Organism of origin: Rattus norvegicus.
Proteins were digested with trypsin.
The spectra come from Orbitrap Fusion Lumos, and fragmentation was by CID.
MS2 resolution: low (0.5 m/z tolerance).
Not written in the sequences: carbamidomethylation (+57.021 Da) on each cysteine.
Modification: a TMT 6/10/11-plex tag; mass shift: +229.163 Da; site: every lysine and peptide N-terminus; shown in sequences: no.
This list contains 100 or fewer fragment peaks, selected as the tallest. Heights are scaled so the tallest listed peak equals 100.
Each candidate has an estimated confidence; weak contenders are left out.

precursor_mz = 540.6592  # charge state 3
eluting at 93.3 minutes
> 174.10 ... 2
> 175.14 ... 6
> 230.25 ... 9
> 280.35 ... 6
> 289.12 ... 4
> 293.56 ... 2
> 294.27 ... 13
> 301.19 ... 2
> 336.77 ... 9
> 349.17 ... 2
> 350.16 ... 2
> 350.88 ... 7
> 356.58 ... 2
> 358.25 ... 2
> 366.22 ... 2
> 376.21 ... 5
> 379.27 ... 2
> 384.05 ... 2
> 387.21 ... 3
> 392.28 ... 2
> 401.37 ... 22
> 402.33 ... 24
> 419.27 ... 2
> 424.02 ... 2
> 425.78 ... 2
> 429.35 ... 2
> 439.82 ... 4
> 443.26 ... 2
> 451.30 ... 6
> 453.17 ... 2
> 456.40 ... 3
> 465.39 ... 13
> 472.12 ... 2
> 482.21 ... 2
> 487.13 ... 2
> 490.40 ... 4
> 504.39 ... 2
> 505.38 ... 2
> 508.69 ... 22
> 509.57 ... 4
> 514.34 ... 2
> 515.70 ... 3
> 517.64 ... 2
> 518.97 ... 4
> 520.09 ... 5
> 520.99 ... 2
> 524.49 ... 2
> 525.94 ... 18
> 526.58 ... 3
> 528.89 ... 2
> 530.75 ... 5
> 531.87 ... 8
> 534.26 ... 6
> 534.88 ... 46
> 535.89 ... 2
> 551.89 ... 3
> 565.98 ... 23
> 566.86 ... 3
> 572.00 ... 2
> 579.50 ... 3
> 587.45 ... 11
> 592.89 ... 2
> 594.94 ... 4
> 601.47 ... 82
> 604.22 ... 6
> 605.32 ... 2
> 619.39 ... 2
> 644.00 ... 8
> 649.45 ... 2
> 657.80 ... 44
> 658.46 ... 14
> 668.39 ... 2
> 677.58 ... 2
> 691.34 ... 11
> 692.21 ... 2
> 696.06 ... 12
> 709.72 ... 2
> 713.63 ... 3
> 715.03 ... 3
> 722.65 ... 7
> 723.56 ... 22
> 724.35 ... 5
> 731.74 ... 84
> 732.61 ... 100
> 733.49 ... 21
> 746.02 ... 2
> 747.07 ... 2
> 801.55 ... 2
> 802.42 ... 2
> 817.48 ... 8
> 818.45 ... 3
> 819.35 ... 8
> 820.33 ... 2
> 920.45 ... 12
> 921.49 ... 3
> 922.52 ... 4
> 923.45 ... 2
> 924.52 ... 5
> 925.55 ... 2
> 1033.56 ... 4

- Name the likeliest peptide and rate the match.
  KITQSNAIMR (99%)

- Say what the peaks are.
  y1	175.14
b1++ or y5-NH3++	294.27
b3++ or y7-H2O++	401.37
b4++	465.39
y4	490.40
prec-H2O+++	534.88
b6++	565.98
b1	587.45
b7++	601.47
y5	604.22
y5 iso1	605.32
b8++	657.80
y6	691.34
y6 iso1	692.21
b9++	723.56
b3	801.55
y7	819.35
y7 iso1	820.33
y8	920.45
y8 iso1	921.49
y9	1033.56

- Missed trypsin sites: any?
  1; cleavage was missed after K1.

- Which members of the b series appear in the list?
  b1, b3, b4, b6, b7, b8 and b9.

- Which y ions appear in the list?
  y1, y4, y5, y6, y7, y8 and y9.